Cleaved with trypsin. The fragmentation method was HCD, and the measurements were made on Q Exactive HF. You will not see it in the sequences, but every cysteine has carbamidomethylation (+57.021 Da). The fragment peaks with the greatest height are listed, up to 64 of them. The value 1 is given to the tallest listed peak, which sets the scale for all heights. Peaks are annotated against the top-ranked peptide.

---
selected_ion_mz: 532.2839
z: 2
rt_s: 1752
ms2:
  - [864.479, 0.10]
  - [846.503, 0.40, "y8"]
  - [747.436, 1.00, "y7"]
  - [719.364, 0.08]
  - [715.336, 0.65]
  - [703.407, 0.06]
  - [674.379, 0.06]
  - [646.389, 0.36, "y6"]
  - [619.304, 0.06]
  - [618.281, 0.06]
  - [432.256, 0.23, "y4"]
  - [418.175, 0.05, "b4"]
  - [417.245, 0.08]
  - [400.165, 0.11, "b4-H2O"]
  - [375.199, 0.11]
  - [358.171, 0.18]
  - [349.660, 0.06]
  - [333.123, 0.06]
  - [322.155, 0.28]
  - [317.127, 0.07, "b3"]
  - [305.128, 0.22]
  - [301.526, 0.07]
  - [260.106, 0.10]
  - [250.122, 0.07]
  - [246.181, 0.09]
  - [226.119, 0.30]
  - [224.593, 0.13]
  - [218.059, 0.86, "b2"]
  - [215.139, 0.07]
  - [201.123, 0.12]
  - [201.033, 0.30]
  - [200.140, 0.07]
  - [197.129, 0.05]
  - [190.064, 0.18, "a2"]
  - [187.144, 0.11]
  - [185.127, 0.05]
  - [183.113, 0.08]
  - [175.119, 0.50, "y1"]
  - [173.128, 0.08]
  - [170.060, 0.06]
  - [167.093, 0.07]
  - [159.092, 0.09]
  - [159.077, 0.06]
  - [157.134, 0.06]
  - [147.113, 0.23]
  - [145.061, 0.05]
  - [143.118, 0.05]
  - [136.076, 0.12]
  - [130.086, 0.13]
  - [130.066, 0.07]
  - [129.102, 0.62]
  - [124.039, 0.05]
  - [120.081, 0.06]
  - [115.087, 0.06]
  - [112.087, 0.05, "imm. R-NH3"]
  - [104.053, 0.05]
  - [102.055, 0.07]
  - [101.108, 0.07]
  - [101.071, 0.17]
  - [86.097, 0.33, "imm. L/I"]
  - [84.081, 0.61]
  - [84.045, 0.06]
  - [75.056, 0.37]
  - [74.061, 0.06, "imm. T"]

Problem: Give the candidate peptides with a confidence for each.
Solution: GCVTITGTVR - secure

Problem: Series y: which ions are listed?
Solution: y1, y4, y6, y7 and y8.

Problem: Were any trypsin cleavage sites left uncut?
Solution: No site was missed.